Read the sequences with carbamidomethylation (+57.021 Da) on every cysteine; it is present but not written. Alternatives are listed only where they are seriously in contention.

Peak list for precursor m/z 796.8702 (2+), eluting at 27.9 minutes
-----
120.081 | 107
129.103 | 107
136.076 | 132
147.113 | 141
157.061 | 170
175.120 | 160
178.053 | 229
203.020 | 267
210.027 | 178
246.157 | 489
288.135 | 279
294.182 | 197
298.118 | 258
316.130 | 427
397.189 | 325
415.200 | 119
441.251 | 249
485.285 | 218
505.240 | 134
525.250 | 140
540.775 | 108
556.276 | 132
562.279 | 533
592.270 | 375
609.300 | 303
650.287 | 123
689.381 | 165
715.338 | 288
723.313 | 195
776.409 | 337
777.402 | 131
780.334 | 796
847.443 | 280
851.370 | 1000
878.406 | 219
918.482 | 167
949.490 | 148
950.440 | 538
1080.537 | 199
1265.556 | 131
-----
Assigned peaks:
y(1) 147.113
y(2) 294.182
y(3) 441.251
y(4) 556.276
y(7) 949.490
y(8) 1080.537
y(8)^2+ 540.775
y(9)^2+ 609.300
y(11)^2+ 715.338
b(10)^2+ 650.287
y(1)-H2O 129.103
immonium F 120.081
immonium Y 136.076
Possible peptides:
1. YPDHMKQHDFFK, probability 0.99
Modifications: none
Error: +1.0 ppm
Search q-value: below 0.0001
Protein: Green fluorescent protein (GFP, P42212)
Protein positions: 74-85
Species: Aequorea victoria
Observed mass: 1591.726 Da
Order not fixed by the main ion series: P2-D3, K6-H8

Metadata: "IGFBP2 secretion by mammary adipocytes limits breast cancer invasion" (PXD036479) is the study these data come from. The specimen is from Homo sapiens. Recorded for this sample: material: conditioned medium; extract: GFP-trap immunoprecipitation after DTBP cross-linking. Proteolysis: trypsin. Spectra from Q Exactive HF, fragmentation method HCD.